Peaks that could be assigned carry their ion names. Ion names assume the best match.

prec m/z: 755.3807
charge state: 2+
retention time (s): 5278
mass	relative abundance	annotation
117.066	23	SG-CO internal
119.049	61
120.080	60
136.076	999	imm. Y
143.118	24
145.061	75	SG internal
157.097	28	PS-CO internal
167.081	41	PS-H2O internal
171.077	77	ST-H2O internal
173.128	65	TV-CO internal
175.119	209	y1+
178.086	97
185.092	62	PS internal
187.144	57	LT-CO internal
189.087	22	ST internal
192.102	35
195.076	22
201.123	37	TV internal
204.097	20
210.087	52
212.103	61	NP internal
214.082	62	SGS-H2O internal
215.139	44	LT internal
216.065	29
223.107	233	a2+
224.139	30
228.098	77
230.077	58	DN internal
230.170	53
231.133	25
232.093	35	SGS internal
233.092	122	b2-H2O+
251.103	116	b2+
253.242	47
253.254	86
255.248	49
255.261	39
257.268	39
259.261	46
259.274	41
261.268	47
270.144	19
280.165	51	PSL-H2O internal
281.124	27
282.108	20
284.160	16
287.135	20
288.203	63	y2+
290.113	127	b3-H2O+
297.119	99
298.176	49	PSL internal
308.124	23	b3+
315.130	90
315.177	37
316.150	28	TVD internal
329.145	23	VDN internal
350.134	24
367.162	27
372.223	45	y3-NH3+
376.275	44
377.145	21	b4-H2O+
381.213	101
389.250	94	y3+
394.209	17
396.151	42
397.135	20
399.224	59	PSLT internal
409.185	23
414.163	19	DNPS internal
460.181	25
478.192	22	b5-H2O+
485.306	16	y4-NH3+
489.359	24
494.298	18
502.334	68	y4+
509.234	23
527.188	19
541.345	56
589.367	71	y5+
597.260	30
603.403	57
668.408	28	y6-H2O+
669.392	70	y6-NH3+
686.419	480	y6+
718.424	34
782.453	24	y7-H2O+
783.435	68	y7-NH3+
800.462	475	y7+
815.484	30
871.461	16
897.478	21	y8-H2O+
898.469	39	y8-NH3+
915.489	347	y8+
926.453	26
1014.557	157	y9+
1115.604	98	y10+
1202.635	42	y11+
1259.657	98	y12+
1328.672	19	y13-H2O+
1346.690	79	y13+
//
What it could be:
* YSGSTVDNPSLTIR (very high, 99%)
Formula: C64H104N18O24; Calculated mass: 1508.7471 Da; Precursor error: -0.2 ppm; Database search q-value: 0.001; Organism: Mytilus galloprovincialis; Residues the ladder does not order: none

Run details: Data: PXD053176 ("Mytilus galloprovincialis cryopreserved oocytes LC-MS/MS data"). Species of origin: Mytilus galloprovincialis. Protein cleavage by trypsin. The instrument was LTQ Orbitrap Elite.